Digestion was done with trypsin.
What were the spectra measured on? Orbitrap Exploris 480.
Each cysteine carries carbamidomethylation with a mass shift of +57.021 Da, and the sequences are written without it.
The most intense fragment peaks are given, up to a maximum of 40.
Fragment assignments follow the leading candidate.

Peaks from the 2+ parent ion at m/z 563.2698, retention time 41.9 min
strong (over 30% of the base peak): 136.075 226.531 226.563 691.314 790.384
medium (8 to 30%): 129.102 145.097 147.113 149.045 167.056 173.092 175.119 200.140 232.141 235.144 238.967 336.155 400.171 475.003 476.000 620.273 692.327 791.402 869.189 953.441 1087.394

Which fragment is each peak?
175.12,y1
232.14,y2
620.27,y5
691.31,y6
790.38,y7
953.44,y8
173.09,b2
336.16,b3
145.10,a2
136.08,immonium Y

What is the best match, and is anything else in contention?
TAYVASWDGR [almost certain, 99%]

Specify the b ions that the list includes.
b2 and b3.